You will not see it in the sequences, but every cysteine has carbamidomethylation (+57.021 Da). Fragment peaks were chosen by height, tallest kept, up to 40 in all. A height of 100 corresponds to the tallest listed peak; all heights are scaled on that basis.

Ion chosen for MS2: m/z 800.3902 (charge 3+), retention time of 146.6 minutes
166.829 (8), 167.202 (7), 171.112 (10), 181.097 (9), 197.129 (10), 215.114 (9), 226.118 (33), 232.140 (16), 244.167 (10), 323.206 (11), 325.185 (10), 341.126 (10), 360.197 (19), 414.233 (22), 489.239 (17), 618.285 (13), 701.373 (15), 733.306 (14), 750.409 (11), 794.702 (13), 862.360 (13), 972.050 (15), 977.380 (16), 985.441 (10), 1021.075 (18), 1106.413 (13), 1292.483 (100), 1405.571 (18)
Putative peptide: AAAASSPVLLLLGEEDEDEEGAGR
Assignment confidence: 90%
Molecular formula: C100H163N27O41
Calculated mass: 2398.1500 Da
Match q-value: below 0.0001
Residues the ladder does not order: A1-L11, G13-E14, G21-A22, G23-R24
Identified fragments: y2 = 232.140, y4 = 360.197, y5 = 489.239, y6 = 618.285, y7 = 733.306, y8 = 862.360, y9 = 977.380, y10 = 1106.413, y12 = 1292.483, y13 = 1405.571, y2-NH3 = 215.114, b9-H2O = 750.409, prec-NH3^3 = 794.702, internal LG = 171.112, internal PV = 197.129

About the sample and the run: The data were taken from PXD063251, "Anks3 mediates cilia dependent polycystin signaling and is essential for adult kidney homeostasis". Organism of origin: Mus musculus. Conditions of this sample: strain: Pkd1 flox/flox; Pax8rtTA; TetOCre; material: primary kidney cell culture; extract: anti-Anks3 immunoprecipitate, 75 kDa gel band. Enzyme: trypsin. Spectra were acquired on Q Exactive Plus.